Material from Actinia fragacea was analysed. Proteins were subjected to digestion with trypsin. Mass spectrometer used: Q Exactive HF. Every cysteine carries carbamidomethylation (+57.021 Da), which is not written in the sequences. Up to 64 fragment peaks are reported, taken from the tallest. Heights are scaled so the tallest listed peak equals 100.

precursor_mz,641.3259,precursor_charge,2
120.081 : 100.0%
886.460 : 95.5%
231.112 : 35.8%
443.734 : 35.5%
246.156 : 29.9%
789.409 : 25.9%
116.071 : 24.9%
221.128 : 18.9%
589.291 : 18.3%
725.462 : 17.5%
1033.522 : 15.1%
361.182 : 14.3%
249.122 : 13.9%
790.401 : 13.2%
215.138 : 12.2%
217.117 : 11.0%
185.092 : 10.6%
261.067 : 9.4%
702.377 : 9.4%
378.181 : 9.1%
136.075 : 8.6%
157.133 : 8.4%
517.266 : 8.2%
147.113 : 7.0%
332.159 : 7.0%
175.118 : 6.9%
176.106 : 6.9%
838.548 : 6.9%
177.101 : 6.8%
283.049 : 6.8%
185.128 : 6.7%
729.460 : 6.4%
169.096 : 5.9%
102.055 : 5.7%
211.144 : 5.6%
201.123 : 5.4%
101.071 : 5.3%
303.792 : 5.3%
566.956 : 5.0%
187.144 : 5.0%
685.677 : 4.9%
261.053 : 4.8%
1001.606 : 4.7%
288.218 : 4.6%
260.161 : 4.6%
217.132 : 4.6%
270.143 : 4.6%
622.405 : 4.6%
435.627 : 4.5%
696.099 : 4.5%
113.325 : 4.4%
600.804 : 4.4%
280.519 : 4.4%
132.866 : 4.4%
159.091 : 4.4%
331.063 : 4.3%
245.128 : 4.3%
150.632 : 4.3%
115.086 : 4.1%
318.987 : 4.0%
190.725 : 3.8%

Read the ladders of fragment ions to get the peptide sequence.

The uncharged mass of the precursor at m/z 641.3259 (2+) is 1280.637 Da.

y ladder (C-terminus first), start = water + proton (19.018):
y1 175.118: +156.100 = R
y2 246.156: +71.038 = A
y3 361.182: +115.026 = D
y5 589.291: +228.109 = a gap consistent with D + L/I, or E + V, or M + P
y6 702.377: +113.086 = L/I
y7 789.409: +87.032 = S
y8 886.460: +97.051 = P
y9 1033.522: +147.062 = F
Remaining mass between the last y ion and MH+: 248.12 = a gap consistent with F + T

Putting the steps together: {248.12}FPSL{228.109}DAR. This is not a full sequence. Any L could be I.

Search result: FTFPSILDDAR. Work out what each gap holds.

248.12 Da is FT, whose residues add up to 248.116.
228.109 Da is LD, whose residues add up to 228.111.
Its calculated mass is 1280.640 Da, and the precursor gives 1280.637.

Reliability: 99%
Peak identities: 120.08 = F immonium; 886.46 = y_8; 231.11 = b_2-H2O; 443.73 = y_8++; 246.16 = y_2; 789.41 = y_7; 221.13 = a_2; 589.29 = y_5; 1033.52 = y_9; 361.18 = y_3; 249.12 = b_2; 185.09 = internal-PS; 702.38 = y_6; 378.18 = b_3-H2O; 517.27 = y_9++; 332.16 = internal-FPS; 175.12 = y_1; 201.12 = internal-SI; 217.13 = internal-FP-CO; 245.13 = internal-FP